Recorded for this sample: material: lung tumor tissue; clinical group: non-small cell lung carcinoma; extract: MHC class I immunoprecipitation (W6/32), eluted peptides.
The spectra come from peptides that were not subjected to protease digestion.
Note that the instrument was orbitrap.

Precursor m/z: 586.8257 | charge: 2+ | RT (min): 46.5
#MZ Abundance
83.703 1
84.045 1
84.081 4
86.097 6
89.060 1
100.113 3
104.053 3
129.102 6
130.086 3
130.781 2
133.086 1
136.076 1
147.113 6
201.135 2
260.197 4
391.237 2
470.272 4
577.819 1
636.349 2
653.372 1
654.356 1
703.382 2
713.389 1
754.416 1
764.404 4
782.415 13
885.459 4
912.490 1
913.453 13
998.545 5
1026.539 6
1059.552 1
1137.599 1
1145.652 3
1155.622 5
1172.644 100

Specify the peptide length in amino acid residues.
10 residues in total.

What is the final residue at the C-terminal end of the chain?
K (lysine).

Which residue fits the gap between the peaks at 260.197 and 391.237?
Measured gap 131.040 versus residue mass 131.040: a match to methionine (M).

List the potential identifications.
RLAEPSQMLK (prob. 0.99)

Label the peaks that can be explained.
y1 +K	147.113
y2 +L	260.197
y3 +M	391.237
y6 +PSQ	703.382
b4	470.272
b6 +PS	654.356
b7 +Q	782.415
b8 +M	913.453
b9 +L	1026.539
y1-H2O	129.102
y1-NH3	130.086
b6-H2O	636.349
b7-H2O	764.404
a7	754.416
a8	885.459
a9	998.545
prec-H2O++	577.819
prec	1172.644
E-H2O immonium	84.045
K-NH3 immonium	84.081
L/I immonium	86.097
M immonium	104.053

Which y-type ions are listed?
y1, y2, y3 and y6.

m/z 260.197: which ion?
Ion y2 is the peak at m/z 260.197: the last 2 residues (LK), charge 1+.

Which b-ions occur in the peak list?
b4, b6, b7, b8 and b9.

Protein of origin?
Catenin beta-1 (CTNNB1, P35222), residues 124 to 133.